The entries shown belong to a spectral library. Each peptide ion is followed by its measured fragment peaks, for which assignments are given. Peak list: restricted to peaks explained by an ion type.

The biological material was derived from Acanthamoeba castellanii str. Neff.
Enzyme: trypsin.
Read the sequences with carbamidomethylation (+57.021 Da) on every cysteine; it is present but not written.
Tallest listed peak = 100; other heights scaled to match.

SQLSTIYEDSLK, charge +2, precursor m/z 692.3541
129.1026 4 y1-H2O
130.0869 2 y1-NH3
136.0760 7 immonium Y
147.1136 5 y1
173.1284 2 int LS-CO
188.1036 3 a2
199.0723 12 b2-NH3
201.1249 3 int LS
216.0984 100 b2
260.1980 2 y2
284.1604 15 int LST-H2O
293.1140 5 int YE
302.1714 3 int LST
329.1826 10 b3
347.2291 14 y3
408.1401 2 int YED
462.2578 14 y4
591.2975 11 y5
754.3642 36 y6
867.4438 14 y7
968.4926 5 y8
1055.5350 19 y9
1168.6230 7 y10
Probability: 99%

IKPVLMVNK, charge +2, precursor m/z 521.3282
129.1022 100 y1-H2O
130.0867 1 y1-NH3
147.1131 3 y1
242.1863 4 b2
244.1282 1 y2-NH3
261.1553 7 y2
310.2125 23 int PVL
344.2003 2 int VLM
360.2226 7 y3
441.2531 18 int PVLM
491.2646 9 y4
512.3226 1 parent-H2O^2
540.3218 7 int PVLMV
604.3507 13 y5
703.4165 2 y6
783.4371 1 y7-NH3
800.4701 37 y7
Probability: 99%

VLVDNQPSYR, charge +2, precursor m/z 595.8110
175.1187 15 y1
185.1649 100 a2
213.1601 52 b2
504.2526 5 y4-H2O
505.2418 13 y4-NH3
522.2685 60 y4
879.3987 64 y7
978.4679 72 y8
Probability: 99%